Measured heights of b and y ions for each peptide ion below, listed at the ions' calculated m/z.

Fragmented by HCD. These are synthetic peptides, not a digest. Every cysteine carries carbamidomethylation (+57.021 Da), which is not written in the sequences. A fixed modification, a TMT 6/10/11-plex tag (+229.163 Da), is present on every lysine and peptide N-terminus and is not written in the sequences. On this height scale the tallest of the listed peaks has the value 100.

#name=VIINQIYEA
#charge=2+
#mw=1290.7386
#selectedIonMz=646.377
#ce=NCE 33
│ mass │ Height │ assignment │
│ 219.098 │ 5 │ y2 │
│ 329.239 │ 5 │ b1 │
│ 382.161 │ 8 │ y3 │
│ 442.323 │ 28 │ b2 │
│ 555.407 │ 29 │ b3 │
│ 669.450 │ 23 │ b4 │
│ 797.508 │ 100 │ b5 │
│ 910.592 │ 45 │ b6 │
│ 1073.656 │ 9 │ b7 │

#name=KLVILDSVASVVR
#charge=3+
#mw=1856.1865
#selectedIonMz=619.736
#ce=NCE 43
│ mass │ Height │ assignment │
│ 175.119 │ 46 │ y1 │
│ 274.187 │ 6 │ y2 │
│ 294.218 │ 46 │ b1++ │
│ 350.760 │ 81 │ b2++ │
│ 373.256 │ 3 │ y3 │
│ 400.294 │ 100 │ b3++ │
│ 456.836 │ 36 │ b4++ │
│ 460.288 │ 8 │ y4 │
│ 513.378 │ 13 │ b5++ │
│ 531.325 │ 15 │ y5 │
│ 570.891 │ 47 │ b6++ │
│ 587.428 │ 11 │ b1 │
│ 614.407 │ 38 │ b7++ │
│ 630.393 │ 6 │ y6 │
│ 663.942 │ 9 │ b8++ │
│ 699.460 │ 8 │ b9++ │
│ 700.512 │ 6 │ b2 │
│ 717.425 │ 45 │ y7 │
│ 742.976 │ 2 │ b10++ │
│ 799.581 │ 6 │ b3 │
│ 832.452 │ 18 │ y8 │
│ 842.045 │ 2 │ b12++ │
│ 912.665 │ 2 │ b4 │
│ 945.536 │ 17 │ y9 │
│ 1058.620 │ 15 │ y10 │
│ 1140.776 │ 2 │ b6 │
│ 1157.689 │ 7 │ y11 │
│ 1227.808 │ 1 │ b7 │
│ 1270.773 │ 5 │ y12 │

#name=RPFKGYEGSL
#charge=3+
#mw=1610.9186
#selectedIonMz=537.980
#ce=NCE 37
│ mass │ Height │ assignment │
│ 132.102 │ 100 │ y1 │
│ 193.639 │ 44 │ b1++ │
│ 219.134 │ 76 │ y2 │
│ 276.155 │ 7 │ y3 │
│ 386.271 │ 37 │ b1 │
│ 405.198 │ 4 │ y4 │
│ 522.840 │ 15 │ b5++ │
│ 604.371 │ 28 │ b6++ │
│ 613.835 │ 10 │ y9++ │
│ 630.393 │ 8 │ b3 │
│ 668.893 │ 51 │ b7++ │
│ 697.403 │ 56 │ b8++ │
│ 740.919 │ 27 │ b9++ │
│ 1226.662 │ 13 │ y9 │

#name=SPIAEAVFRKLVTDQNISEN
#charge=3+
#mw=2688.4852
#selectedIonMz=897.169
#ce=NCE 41
│ mass │ Height │ assignment │
│ 133.061 │ 33 │ y1 │
│ 262.103 │ 4 │ y2 │
│ 317.202 │ 100 │ b1 │
│ 349.135 │ 7 │ y3 │
│ 414.255 │ 3 │ b2 │
│ 527.339 │ 22 │ b3 │
│ 598.376 │ 19 │ b4 │
│ 600.851 │ 6 │ b9++ │
│ 727.419 │ 31 │ b5 │
│ 779.479 │ 4 │ b10++ │
│ 798.456 │ 25 │ b6 │
│ 836.022 │ 22 │ b11++ │
│ 885.556 │ 6 │ b12++ │
│ 897.524 │ 12 │ b7 │
│ 936.080 │ 3 │ b13++ │
│ 993.593 │ 29 │ b14++ │
│ 1044.593 │ 3 │ b8 │
│ 1057.622 │ 7 │ b15++ │
│ 1114.644 │ 14 │ b16++ │
│ 1200.694 │ 3 │ b9 │

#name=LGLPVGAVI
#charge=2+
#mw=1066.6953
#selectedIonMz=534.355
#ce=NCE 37
│ mass │ Height │ assignment │
│ 132.102 │ 6 │ y1 │
│ 231.170 │ 17 │ y2 │
│ 343.254 │ 5 │ b1 │
│ 400.276 │ 9 │ b2 │
│ 513.360 │ 100 │ b3 │
│ 610.413 │ 3 │ b4 │
│ 709.481 │ 13 │ b5 │
│ 766.502 │ 75 │ b6 │
│ 837.540 │ 69 │ b7 │
│ 936.608 │ 4 │ b8 │